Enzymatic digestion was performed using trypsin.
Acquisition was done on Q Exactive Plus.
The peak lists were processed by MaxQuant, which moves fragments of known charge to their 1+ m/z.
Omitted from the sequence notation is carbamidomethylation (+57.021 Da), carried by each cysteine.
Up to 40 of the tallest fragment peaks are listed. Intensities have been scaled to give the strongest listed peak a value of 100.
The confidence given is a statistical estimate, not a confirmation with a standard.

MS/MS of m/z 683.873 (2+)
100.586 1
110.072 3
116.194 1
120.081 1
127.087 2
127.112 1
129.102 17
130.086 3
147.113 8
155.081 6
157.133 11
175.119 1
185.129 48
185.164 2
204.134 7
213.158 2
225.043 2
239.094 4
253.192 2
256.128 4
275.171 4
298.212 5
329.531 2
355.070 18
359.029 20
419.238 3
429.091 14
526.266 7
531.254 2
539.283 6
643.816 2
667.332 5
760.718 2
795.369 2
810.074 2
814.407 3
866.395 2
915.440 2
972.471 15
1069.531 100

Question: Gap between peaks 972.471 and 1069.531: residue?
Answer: The spacing comes out at 97.060. That corresponds to proline (P), residue mass 97.053.

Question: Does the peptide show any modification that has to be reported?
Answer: No, none to report.

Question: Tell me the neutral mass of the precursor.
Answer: Computed: 1365.731 Da. Method: (m/z − 1.00728) × 2.

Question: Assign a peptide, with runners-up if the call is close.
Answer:
1) LAIPGTFQTYAGK, almost certain

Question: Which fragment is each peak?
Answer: y10 (1069.531), b2 (185.129), y1-H2O (129.102), y9 (972.471), a2 (157.133), y1 (147.113), y2 (204.134), y10-H2O++ (526.266), internal PG (155.081), y5 (539.283), y6 (667.332), b3 (298.212), internal PGT (256.128), y3 (275.171), y7 (814.407), y1-NH3 (130.086), internal PG-CO (127.087), internal PGTFQ (531.254), imm F (120.081)